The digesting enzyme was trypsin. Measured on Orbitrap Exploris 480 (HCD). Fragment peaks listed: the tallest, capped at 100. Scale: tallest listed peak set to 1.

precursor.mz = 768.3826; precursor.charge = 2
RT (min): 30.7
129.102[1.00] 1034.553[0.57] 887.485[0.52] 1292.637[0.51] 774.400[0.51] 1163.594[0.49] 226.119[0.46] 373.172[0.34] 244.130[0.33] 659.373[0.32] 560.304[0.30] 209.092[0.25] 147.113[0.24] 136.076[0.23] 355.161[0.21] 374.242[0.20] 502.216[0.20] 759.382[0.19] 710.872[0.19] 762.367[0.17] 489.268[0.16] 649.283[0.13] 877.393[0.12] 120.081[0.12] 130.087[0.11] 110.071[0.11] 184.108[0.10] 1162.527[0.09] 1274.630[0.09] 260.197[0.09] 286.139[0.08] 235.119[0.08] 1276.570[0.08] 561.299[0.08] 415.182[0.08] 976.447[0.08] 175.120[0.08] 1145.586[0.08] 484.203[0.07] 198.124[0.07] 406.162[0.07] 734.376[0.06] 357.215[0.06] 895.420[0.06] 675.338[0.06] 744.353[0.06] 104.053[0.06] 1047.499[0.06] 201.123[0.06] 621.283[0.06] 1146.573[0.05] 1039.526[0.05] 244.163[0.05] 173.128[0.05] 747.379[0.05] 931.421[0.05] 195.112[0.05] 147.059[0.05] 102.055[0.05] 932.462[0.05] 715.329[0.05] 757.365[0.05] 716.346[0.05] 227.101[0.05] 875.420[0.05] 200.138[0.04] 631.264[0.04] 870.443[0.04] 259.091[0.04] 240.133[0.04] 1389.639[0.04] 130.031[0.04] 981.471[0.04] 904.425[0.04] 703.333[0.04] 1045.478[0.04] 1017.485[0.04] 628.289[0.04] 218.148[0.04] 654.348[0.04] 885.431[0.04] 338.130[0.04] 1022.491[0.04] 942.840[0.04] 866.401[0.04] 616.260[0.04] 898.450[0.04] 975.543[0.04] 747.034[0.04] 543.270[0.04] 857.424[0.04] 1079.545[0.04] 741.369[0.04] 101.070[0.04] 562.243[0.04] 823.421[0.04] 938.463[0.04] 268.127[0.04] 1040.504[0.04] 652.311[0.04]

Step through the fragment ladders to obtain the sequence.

Precursor m/z = 768.3826, charge = 2+, neutral mass = 1534.751 Da.

Reading the y ions from the C-terminus, with water plus a proton (19.018) as the start:
y1 147.113: +128.095 = K
y2 260.197: +113.084 = L/I
y3 374.242: +114.045 = N
y4 489.268: +115.026 = D
y5 560.304: +71.036 = A
y6 659.373: +99.069 = V
y7 774.400: +115.027 = D
y8 887.485: +113.085 = L/I
y9 1034.553: +147.068 = F
y10 1163.594: +129.041 = E
y11 1292.637: +129.043 = E
Remainder from the last y ion to MH+: 243.12 = maybe D + K, or R + S; order not shown

The b ladder begins at 1.007 (a proton) and is read from the N-terminus:
b2 244.130: +243.123 = maybe D + K, or R + S; order not shown
b3 373.172: +129.042 = E
b4 502.216: +129.044 = E
b5 649.283: +147.067 = F
b6 762.367: +113.084 = L/I
b7 877.393: +115.026 = D
b9 1047.499: +170.106 = maybe A + V, or G + L/I; order not shown
b10 1162.527: +115.028 = D
b11 1276.570: +114.043 = N
(MH+ - H2O) less the final b ion: 241.18 = maybe K + L/I; order not shown

Putting the steps together: <gap 243.123>EEFLDVADNLK. This is not a full sequence. L stands for leucine or isoleucine, which have the same mass.

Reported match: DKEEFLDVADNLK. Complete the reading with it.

243.123 = DK (calculated 243.122)
The whole peptide comes to 1534.752 Da, against 1534.751 measured.

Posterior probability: 99%
Annotated peaks:
imm(E) 102.055
imm(F) 120.081
y1-18 129.102
y1-17 130.087
y1 147.113
b2-18 226.119
b2-17 227.101
b2 244.130
internal EE 259.091
y2 260.197
internal DVA 286.139
b3-18 355.161
y3-17 357.215
b3 373.172
y3 374.242
internal EEF 406.162
b4-18 484.203
y4 489.268
b4 502.216
y5 560.304
b5 649.283
y6 659.373
y12^2 710.872
a6 734.376
b6-18 744.353
parent-18^2 759.382
b6 762.367
y7 774.400
b7 877.393
y8 887.485
y9 1034.553
b9 1047.499
y10-18 1145.586
y10-17 1146.573
b10 1162.527
y10 1163.594
y11-18 1274.630
b11 1276.570
y11 1292.637